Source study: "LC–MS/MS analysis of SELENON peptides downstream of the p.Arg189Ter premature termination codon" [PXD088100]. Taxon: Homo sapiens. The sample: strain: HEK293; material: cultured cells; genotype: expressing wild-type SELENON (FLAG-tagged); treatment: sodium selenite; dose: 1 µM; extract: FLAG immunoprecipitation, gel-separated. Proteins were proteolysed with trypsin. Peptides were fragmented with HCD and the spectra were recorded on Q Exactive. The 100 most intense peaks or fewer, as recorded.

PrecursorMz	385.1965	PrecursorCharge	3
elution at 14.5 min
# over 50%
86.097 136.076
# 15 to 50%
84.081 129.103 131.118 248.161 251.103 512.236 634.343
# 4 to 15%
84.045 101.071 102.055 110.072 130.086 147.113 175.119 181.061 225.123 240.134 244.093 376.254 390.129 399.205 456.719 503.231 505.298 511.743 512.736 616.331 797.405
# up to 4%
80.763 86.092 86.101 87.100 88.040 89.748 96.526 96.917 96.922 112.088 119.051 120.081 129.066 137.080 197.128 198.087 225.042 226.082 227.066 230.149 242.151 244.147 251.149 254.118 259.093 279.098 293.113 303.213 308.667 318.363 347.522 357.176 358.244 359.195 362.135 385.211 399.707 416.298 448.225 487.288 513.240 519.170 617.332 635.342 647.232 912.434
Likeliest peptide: LQDYEEKTK
Probability: 99%
Formula: C50H80N12O19; Matched intensity: 79%; Precursor neutral mass: 1152.568 Da; Order taken from the database: L1-Q2
Fragment assignments:
- L/I immonium, 86.097
- Y immonium, 136.076
- y1-H2O, 129.103
- internal-DY-CO, 251.103
- K-NH3 immonium, 84.081
- y8-NH3++, 512.236
- y2, 248.161
- y5, 634.343
- E-H2O immonium, 84.045
- y8-H2O++, 511.743
- E immonium, 102.055
- y4, 505.298
- y1, 147.113
- y1-NH3, 130.086
- y3, 376.254
- Q immonium, 101.071
- y6++, 399.205
- y7++, 456.719
- internal-QD, 244.093
- y5-H2O, 616.331
- b2-NH3, 225.123
- y6, 797.405
- y8-NH3++ isotope, 512.736
- b2, 242.151
- y4-H2O, 487.288
- y2-H2O, 230.149
- internal-YE, 293.113
- y8-NH3++ 2nd isotope, 513.240
- D immonium, 88.040
- internal-EKT, 359.195
- y4-H2O++, 244.147
- b3, 357.176
- y7, 912.434
- y6++ isotope, 399.707
- internal-EE, 259.093
- Y immonium isotope, 137.080
- L/I immonium isotope, 87.100
- y3-H2O, 358.244
- y5 isotope, 635.342
- y5-H2O isotope, 617.332
- y5-H2O++, 308.667
- internal-DY, 279.098